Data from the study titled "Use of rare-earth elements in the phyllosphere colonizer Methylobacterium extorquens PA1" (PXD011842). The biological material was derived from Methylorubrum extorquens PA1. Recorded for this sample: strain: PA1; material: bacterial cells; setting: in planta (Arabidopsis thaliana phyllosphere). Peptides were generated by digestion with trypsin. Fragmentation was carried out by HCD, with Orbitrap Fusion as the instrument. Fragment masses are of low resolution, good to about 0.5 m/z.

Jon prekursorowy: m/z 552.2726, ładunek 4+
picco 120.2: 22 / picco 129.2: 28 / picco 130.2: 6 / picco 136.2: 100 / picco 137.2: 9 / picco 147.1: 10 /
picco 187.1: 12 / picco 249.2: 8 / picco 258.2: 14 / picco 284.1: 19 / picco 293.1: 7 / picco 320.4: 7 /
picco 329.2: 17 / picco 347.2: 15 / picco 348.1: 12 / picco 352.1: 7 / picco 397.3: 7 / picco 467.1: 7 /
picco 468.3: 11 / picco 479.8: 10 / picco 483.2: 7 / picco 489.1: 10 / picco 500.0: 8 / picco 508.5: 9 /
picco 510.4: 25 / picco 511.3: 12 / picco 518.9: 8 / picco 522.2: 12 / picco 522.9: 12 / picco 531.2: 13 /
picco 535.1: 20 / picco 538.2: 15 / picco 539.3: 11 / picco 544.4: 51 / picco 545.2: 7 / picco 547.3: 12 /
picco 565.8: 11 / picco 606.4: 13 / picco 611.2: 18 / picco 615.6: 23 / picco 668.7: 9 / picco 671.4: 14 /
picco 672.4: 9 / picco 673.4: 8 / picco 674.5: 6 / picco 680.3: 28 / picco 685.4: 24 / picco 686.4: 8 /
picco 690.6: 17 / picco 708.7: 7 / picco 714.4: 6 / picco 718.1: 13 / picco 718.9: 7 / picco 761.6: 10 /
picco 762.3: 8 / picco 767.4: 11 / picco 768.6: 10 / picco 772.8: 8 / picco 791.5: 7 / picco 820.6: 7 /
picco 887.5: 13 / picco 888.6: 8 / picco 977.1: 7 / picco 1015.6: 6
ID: TLHDAFYETLKDVYYAEK (confidence 0.99)
Mods: none | Calculated monoisotopic mass: 2205.0630 Da | Error: -0.8 ppm | Share of listed intensity explained: 40% | Backbone bonds with an ion: 11 of 17 | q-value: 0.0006 | Measured neutral mass: 2205.061 Da
Peak annotations:
imm. F: 120.2
imm. Y: 136.2
y1+: 147.1
y2-H2O+: 258.2
y3-H2O+: 329.2
y3+: 347.2
b3+: 352.1
y8++: 508.5
y4+: 510.4
b5+: 538.2
y10++: 615.6
b6+: 685.4
b6+ isotope: 686.4
b12++: 718.1
y12++: 761.6
b13++: 767.4
y7+: 887.5
y7+ isotope: 888.6
y8+: 1015.6